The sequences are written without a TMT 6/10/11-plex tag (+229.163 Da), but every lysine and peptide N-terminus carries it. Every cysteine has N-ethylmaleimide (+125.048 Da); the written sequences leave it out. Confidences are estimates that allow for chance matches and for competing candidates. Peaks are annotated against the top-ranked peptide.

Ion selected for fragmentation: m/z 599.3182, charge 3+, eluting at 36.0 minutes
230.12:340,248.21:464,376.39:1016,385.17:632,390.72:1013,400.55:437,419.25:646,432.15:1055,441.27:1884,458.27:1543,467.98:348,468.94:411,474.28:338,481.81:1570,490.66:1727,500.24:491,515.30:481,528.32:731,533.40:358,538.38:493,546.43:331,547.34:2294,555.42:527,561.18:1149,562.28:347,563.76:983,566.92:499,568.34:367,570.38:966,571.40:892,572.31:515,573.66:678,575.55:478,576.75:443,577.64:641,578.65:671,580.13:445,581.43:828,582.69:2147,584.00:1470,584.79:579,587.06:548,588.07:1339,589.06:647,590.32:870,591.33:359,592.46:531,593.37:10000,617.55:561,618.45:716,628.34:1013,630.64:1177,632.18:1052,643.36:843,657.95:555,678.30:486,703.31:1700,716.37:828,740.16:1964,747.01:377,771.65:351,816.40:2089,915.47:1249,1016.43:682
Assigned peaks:
593.37,precursor-H2O 3+
547.34,b8 2+
582.69,b9 2+
816.40,y7
490.66,b7 2+
703.31,y6
481.81,b7-H2O 2+
458.27,b2 or y8 2+
915.47,y8
561.18,y4
632.18,y5
390.72,b5 2+
643.36,b4
618.45,b10 2+
1016.43,y9
562.28,y4 iso1
474.28,y3
Possible peptides:
* DLNAHTVLAASCAR: 0.99
PTMs: only the fixed ones
Molecular formula: C73[13C]4H127N22[15N]O24S
Mass error: +4.3 ppm
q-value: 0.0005
Precursor neutral mass: 1794.933 Da
Stretches of unproven order: D1-A4, C12-R14

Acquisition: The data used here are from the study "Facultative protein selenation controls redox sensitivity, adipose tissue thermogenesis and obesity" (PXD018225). Species sampled: Mus musculus. Proteins were cut into peptides with trypsin. The fragmentation method was CID, and the measurements were made on LTQ Orbitrap Velos. Fragments were measured at unit resolution, so match them within 0.5 m/z.